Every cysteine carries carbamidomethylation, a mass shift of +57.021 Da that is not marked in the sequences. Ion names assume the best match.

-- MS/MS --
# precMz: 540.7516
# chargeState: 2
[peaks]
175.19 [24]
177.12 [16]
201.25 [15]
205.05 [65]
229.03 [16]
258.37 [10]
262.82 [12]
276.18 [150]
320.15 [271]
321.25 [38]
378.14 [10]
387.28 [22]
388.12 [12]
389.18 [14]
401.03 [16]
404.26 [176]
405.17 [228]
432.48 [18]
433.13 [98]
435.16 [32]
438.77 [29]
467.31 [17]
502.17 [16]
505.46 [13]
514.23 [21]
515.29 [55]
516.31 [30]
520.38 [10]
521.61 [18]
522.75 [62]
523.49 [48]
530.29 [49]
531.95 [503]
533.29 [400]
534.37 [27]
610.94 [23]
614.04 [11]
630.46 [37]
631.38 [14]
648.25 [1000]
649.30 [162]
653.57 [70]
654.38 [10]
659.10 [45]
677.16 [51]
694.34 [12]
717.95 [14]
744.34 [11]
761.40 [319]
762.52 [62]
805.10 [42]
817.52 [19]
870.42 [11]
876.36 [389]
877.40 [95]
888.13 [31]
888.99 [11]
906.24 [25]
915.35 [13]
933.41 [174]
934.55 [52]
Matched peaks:
175.19	y1
276.18	y2
404.26	y3
533.29	y4
648.25	y5
761.40	y6
876.36	y7
438.77	y7^2+
933.41	y8
205.05	b2
320.15	b3
433.13	b4
677.16	b6
906.24	b8
387.28	y3-17
515.29	y4-18
530.29	b5-18
659.10	b6-18
405.17	a4
531.95	p-18^2+
534.37	y4 M+1
649.30	y5 M+1
762.52	y6 M+1
877.40	y7 M+1
934.55	y8 M+1
ID: FGDLDEQTR
Confidence: 99%
Theoretical neutral mass: 1079.4884 Da
Error: +0.3 ppm
Bonds covered: 8 of 8
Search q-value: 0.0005

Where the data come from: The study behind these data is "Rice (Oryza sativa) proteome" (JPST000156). Species sampled: Oryza sativa. Tryptic digests of cultured rice cell proteins, optionally fractionated by SCX or IEF; nanoLC-MS/MS on an LTQ Orbitrap hybrid ion trap-orbitrap. Experimental condition: material: undifferentiated cultured cells; extract: tryptic digest; fraction: SCX fraction 2. The proteins had been digested by trypsin. Tandem mass spectra were obtained on LTQ Orbitrap. MS2 resolution: low (0.5 m/z tolerance).